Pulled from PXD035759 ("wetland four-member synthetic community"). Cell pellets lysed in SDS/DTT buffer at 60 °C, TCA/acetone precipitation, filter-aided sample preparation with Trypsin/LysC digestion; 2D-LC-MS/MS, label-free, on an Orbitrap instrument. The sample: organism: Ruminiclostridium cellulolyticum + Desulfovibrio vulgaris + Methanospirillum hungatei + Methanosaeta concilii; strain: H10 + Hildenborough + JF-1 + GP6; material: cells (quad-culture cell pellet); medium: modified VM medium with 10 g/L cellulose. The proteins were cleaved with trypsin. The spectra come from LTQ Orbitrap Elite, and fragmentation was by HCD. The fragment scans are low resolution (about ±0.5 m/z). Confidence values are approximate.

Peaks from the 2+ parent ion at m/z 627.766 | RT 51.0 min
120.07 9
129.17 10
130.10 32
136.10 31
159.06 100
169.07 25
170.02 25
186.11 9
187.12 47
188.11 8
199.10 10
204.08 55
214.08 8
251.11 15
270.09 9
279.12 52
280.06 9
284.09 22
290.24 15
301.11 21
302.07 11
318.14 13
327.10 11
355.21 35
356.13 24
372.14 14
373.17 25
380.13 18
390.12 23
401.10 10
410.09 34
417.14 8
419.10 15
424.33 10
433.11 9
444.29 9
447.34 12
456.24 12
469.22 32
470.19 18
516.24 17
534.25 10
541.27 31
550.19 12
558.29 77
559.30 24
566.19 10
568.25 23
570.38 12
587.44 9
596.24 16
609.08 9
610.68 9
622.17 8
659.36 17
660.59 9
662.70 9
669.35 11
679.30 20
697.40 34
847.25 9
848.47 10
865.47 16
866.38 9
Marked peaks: 204.08 [y2], 390.12 [y3], 558.29 [y5], 659.36 [y6], 279.12 [b2], 410.09 [b3], 596.24 [b4], 697.40 [b5], 865.47 [b7], 186.11 [y2-H2O], 372.14 [y3-H2O], 373.17 [y3-NH3], 541.27 [y5-NH3], 679.30 [b5-H2O], 847.25 [b7-H2O], 251.11 [a2], 568.25 [a4], 187.12 [y2-NH3 or y3-NH3(2+)], 159.06 [immonium W], 559.30 [y5 isotope], 866.38 [b7 isotope]
Rank 1: YDMWTPAWNA, very high
Modified residues: none; Intensity explained: 51%; Backbone bonds with an ion: 6 of 9; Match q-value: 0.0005; Protein's organism: Ruminiclostridium cellulolyticum; Order not fixed by the main ion series: Y1-D2, P6-A7, N9-A10